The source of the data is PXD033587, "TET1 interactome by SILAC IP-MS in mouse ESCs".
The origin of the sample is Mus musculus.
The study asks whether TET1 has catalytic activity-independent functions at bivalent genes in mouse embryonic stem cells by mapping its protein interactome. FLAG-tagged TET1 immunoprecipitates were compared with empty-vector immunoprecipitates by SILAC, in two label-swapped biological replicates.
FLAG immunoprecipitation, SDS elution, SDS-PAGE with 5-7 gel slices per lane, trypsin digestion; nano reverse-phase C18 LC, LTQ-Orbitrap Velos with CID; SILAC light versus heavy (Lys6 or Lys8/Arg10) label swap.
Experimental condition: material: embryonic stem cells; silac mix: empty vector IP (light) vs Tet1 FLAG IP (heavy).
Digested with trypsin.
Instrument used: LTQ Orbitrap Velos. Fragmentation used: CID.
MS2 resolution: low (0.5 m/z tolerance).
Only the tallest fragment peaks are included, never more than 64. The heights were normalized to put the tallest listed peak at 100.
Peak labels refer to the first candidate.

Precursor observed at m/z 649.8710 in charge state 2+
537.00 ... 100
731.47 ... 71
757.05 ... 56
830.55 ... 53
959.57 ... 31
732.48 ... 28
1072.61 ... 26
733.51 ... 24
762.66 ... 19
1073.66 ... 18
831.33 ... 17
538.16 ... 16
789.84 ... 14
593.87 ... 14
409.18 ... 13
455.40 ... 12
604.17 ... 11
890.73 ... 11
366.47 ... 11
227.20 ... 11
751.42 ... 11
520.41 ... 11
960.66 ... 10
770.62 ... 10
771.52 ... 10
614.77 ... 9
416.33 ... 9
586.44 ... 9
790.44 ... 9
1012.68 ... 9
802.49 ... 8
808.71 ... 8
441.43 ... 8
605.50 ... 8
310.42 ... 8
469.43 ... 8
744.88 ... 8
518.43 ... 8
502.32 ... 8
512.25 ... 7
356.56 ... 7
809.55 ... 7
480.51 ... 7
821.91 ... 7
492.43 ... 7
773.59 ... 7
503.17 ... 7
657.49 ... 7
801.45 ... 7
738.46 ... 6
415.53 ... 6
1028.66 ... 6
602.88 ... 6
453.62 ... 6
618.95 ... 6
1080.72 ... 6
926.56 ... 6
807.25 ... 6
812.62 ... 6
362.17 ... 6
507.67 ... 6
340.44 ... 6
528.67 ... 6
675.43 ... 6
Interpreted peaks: 409.18 [y3+]; 731.47 [y5+]; 366.47 [y5++]; 830.55 [y6+]; 959.57 [y7+]; 480.51 [y7++]; 1072.61 [y8+]; 537.00 [y8++]; 227.20 [b2+]; 340.44 [b3+]; 469.43 [b4+]; 762.66 [b6+]; 890.73 [b7+]; 520.41 [y4-NH3+]; 812.62 [y6-H2O+]; 441.43 [a4+]; 732.48 [y5+ 13C]; 960.66 [y7+ 13C]; 1073.66 [y8+ 13C]
Candidate peptides:
1. LILEVH(+57.02)QFSR | 0.70
2. other | 0.30